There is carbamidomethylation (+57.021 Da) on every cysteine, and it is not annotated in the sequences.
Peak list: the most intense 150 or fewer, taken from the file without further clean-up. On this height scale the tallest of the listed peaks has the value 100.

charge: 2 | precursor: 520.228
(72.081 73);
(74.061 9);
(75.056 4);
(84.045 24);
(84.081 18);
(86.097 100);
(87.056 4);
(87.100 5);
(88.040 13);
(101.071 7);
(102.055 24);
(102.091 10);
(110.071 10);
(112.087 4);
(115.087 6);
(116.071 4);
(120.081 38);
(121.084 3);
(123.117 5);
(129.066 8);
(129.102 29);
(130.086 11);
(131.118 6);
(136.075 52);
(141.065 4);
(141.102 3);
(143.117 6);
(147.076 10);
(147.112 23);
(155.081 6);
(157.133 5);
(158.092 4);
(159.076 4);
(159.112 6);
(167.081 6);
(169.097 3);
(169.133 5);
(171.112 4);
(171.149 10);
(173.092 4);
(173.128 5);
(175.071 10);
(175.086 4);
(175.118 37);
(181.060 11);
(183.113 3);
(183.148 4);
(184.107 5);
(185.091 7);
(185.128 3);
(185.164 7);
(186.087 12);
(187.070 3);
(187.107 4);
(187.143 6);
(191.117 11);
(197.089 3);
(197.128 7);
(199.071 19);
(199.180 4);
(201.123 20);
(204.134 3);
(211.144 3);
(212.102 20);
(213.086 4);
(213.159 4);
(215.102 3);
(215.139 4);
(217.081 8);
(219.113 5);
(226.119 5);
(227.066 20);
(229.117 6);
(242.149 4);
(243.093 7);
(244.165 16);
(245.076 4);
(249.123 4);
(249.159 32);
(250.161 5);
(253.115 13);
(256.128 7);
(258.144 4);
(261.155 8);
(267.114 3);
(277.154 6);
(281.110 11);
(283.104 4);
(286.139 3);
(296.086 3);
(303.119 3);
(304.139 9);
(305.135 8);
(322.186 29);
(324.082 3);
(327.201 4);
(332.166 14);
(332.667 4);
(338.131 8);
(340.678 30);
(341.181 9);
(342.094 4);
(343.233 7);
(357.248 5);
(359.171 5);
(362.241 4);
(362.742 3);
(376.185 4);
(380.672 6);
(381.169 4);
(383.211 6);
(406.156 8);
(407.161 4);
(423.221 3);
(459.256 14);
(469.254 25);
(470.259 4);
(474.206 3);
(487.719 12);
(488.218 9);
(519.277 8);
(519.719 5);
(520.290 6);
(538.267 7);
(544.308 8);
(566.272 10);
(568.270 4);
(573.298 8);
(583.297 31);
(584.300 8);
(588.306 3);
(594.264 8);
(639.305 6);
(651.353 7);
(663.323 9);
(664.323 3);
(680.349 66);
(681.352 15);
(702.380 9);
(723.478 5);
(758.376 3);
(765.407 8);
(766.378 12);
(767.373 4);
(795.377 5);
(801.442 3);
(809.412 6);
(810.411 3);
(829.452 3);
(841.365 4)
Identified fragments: y1 +R = 175.118 | y2 +F = 322.186 | y3 +F = 469.254 | y4 +N = 583.297 | y5 +P = 680.349 | y5(2+) = 340.678 | y6 +D = 795.377 | b2 +ED = 245.076 | y1-NH3 = 158.092 | y4-NH3 = 566.272 | y5-NH3 = 663.323 | y5-NH3(2+) = 332.166 | b2-H2O = 227.066 | b3-H2O = 342.094 | a1 = 102.055 | a2 = 217.081 | int PNF = 359.171 | imm(E-H2O) = 84.045 | imm(N) = 87.056 | imm(D) = 88.040 | imm(R-NH3) = 112.087 | imm(F) = 120.081 | imm(F) 13C = 121.084 | y5-NH3(2+) 13C = 332.667 | y5(2+) 13C = 341.181 | y3 13C = 470.259 | y4 13C = 584.300 | y5-NH3 13C = 664.323 | y5 13C = 681.352
Putative peptide: EDDPNFFR, very high
Modified residues: none
Elemental formula: C46H62N12O16
Share of listed intensity explained: 30%
Backbone bonds with an ion: 6 of 7
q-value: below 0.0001
Protein: glutamate dehydrogenase [NAD(P)(+)] (glud1b, Q6P3L9)
Taxon: Danio rerio
Precursor neutral mass: 1038.441 Da
Residues whose order the peaks leave open: E1-D2

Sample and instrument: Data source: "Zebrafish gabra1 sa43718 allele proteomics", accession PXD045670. Species of origin: Danio rerio. Proteomics of whole brain homogenates from zebrafish larvae carrying the gabra1 sa43718 nonsense allele compared with wildtype siblings. Pools of nine brains per genotype with two biological replicates were analysed to find proteins with abnormal expression after loss of gabra1 function. TCA precipitation, PreOmics iST tryptic digestion, C18 nanoLC (180 min gradient), Q Exactive Plus DDA top10 positive mode, label-free spectral counts. Conditions of this sample: material: whole brain homogenate. For digestion, trypsin was used.